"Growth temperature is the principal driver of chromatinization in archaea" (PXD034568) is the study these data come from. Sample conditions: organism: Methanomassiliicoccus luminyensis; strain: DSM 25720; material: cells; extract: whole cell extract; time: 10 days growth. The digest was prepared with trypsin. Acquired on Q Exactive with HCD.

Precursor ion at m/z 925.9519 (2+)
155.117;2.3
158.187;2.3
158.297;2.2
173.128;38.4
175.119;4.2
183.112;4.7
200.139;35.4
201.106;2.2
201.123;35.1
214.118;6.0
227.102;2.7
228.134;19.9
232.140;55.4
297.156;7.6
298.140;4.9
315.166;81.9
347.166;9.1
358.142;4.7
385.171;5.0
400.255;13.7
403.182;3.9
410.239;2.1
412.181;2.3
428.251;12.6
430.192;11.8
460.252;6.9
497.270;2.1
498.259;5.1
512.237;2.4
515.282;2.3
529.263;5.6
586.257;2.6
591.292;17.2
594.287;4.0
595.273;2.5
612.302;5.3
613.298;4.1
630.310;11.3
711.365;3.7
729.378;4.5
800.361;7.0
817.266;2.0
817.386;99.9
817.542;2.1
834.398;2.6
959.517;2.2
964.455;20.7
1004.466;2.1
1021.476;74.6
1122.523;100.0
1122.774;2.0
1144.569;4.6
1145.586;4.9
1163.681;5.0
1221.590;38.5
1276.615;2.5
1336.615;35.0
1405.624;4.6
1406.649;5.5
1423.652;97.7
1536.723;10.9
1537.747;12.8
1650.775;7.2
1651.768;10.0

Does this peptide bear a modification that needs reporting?
Negative.

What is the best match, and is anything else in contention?
TVNVSDITGFPEMLDGR 95%

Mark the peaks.
- a2, 173.128
- y1, 175.119
- b2-H2O, 183.112
- b2, 201.123
- internal VN, 214.118
- internal PE, 227.102
- y2, 232.140
- b3-H2O, 297.156
- b3-NH3, 298.140
- b3, 315.166
- y3, 347.166
- internal PEM, 358.142
- y4, 460.252
- internal PEMLD, 586.257
- y5, 591.292
- b7-H2O, 711.365
- b7, 729.378
- y7-NH3, 800.361
- y7, 817.386
- y8, 964.455
- y9, 1021.476
- y10, 1122.523
- y14, 1536.723
- y15, 1650.775
- y15 M+1, 1651.768